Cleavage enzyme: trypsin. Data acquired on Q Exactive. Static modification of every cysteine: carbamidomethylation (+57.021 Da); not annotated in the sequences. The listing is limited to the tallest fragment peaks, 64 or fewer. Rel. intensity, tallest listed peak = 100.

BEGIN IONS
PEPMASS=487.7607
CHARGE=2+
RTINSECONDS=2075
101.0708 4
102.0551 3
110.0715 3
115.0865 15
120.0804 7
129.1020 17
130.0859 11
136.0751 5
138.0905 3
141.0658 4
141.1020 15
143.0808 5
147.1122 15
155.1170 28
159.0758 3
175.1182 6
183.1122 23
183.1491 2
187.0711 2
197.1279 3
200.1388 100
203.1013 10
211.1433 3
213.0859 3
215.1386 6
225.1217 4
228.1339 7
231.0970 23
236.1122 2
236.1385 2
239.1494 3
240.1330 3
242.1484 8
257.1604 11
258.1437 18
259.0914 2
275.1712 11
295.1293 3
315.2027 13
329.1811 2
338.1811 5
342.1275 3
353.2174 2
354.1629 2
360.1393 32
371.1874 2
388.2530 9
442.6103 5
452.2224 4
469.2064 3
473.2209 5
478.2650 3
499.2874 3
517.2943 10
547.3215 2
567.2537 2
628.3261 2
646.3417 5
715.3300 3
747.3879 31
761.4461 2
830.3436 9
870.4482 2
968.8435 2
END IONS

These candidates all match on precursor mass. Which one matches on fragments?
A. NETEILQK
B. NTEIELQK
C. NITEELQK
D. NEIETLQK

C, peptide NITEELQK.

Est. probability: 99%
Peak labels:
mz,ion
147.1122,y1
275.1712,y2
388.2530,y3
517.2943,y4
646.3417,y5
747.3879,y6
228.1339,b2
329.1811,b3
129.1020,y1-H2O
130.0859,y1-NH3
257.1604,y2-H2O
258.1437,y2-NH3
499.2874,y4-H2O
628.3261,y5-H2O
200.1388,a2
197.1279,IT-H2O internal
203.1013,TE-CO internal
213.0859,TE-H2O internal
215.1386,IT internal
231.0970,TE internal
242.1484,LQ internal
259.0914,EE internal
342.1275,TEE-H2O internal
360.1393,TEE internal
473.2209,ITEE internal
101.0708,Imm-Q
102.0551,Imm-E